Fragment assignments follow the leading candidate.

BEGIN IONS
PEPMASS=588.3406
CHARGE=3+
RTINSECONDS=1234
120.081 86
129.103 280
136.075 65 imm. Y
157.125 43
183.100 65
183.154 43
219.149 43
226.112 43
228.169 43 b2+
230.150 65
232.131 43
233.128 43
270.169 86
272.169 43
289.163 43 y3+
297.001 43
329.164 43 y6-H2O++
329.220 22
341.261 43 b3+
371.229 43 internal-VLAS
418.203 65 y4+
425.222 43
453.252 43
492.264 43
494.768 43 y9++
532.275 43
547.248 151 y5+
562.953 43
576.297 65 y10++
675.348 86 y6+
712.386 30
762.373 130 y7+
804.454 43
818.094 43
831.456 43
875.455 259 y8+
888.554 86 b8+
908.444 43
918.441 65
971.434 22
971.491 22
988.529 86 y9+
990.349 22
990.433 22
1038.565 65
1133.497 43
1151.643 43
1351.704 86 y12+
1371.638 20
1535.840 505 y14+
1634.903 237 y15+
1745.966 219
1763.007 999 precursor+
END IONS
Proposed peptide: KVLASLYILSKEEGGR
Confidence: confident, 99%
Modifications: none
Molecular formula: C79H135N21O24
Calculated mass: 1761.9989 Da
Error: +0.6 ppm
Matched intensity: 62%
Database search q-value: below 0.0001
Measured neutral mass: 1762.000 Da

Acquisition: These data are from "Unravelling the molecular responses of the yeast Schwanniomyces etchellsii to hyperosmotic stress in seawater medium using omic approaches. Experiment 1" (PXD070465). Sample details: organism: Schwanniomyces etchellsii; strain: CECT 11406; material: yeast cells. Protein digestion was performed with trypsin. Instrument | TripleTOF 6600+.